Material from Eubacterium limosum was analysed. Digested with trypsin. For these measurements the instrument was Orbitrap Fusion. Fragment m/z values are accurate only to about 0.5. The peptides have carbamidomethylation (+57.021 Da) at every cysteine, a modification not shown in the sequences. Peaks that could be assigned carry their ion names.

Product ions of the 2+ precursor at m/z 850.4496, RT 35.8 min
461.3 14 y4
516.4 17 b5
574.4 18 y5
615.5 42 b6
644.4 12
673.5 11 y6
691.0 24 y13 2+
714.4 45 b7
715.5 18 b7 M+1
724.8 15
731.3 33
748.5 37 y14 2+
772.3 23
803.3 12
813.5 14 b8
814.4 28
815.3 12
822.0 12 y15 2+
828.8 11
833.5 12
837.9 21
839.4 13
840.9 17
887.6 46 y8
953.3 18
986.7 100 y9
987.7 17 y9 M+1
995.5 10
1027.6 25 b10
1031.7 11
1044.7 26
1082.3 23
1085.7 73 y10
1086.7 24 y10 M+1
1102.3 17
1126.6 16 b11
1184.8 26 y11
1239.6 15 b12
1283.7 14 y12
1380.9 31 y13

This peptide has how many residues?
The peptide has 16 residues.

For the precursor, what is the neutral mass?
A neutral mass of 1698.885 Da follows from (m/z − 1.00728) × 2.

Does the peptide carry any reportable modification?
Yes, the peptide bears oxidation on M2.

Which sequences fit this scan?
GM[Oxidation]DPVVVVDVVLENAK (confidence 0.99)

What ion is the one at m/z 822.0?
m/z: 822.0 | Ion: y15 2+ | Description: the last 15 residues (MDPVVVVDVVLENAK), charge 2+

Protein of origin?
NAD(P)-dependent oxidoreductase (PTZ04_06920, A0ABT5UM28), residues 41 to 56; the same sequence is also encoded elsewhere (other genes: 2).

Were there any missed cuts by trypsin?
None.